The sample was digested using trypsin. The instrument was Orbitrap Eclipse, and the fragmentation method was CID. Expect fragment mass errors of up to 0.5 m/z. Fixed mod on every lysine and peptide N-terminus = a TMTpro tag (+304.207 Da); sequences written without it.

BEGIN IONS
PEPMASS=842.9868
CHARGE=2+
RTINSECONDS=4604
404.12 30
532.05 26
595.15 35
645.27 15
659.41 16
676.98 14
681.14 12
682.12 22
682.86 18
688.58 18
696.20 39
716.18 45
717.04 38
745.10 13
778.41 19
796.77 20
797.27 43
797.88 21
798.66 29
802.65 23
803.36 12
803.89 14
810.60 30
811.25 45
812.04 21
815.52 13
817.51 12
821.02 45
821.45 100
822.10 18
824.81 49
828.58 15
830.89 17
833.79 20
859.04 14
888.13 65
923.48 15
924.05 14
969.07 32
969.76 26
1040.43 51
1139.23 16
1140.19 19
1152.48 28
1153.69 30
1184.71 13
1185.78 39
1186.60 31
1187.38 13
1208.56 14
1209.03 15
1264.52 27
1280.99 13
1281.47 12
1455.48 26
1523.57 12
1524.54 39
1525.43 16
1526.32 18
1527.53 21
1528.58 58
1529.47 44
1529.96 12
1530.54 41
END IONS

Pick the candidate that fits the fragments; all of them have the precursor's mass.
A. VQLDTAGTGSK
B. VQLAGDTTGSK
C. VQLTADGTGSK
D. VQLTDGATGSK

B, VQLAGDTTGSK.

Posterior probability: 99%
Labelled peaks:
y3: 595.15
y4: 696.20
y5: 797.27
y7: 969.07
y8: 1040.43
y9: 1153.69
y10: 1281.47
b1: 404.12
b2: 532.05
b3: 645.27
b4: 716.18
b6: 888.13
y10-17: 1264.52
precursor-18(2+): 833.79